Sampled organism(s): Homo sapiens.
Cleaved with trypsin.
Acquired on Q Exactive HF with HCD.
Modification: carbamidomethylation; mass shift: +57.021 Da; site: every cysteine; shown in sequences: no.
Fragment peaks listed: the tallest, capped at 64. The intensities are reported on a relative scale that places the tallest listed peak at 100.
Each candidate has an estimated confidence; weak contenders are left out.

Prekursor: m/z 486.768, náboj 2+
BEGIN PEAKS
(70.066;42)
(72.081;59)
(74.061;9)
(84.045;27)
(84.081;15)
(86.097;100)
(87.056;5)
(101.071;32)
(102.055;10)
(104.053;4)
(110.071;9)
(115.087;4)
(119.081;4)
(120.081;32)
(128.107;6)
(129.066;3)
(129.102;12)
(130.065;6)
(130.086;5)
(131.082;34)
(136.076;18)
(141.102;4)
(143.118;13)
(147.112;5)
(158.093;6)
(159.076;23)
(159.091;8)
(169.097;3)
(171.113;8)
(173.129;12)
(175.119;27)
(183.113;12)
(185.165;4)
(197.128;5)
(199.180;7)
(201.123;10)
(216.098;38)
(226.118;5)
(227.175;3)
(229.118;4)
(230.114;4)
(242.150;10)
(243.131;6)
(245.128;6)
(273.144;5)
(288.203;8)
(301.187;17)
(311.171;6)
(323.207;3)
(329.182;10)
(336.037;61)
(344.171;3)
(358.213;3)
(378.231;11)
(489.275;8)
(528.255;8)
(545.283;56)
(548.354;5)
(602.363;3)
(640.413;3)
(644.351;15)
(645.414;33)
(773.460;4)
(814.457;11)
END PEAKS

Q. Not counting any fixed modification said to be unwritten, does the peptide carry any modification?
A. No, none to report.

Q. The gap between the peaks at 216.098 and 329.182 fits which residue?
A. Observed 113.084, residue mass 113.084, matched to leucine or isoleucine (L/I).

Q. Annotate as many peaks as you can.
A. 175.119: y1 +R; 545.283: y4 +PSW; 273.144: y4++; 644.351: y5 +V; 814.457: y7 +GL; 159.076: b2 +SA; 216.098: b3 +G; 329.182: b4 +L; 158.093: y1-NH3; 344.171: y2-NH3; 528.255: y4-NH3; 311.171: b4-H2O; 131.082: a2; 301.187: a4; 101.071: int(AG-CO); 129.066: int(AG); 143.118: int(GL-CO); 171.113: int(GL); 197.128: int(VP); 242.150: int(AGL); 70.066: Imm-P; 72.081: Imm-V; 86.097: Imm-L/I; 159.091: Imm-W

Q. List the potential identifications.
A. SAGLVPSWR
Match confidence: 99%
Alternatives: none close

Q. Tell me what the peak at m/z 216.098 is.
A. m/z 216.098 = b3; the first 3 residues (SAG), charge 1+.

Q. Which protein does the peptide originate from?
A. Ubiquitin carboxyl-terminal hydrolase 54 (USP54, Q70EL1), residues 694 to 702.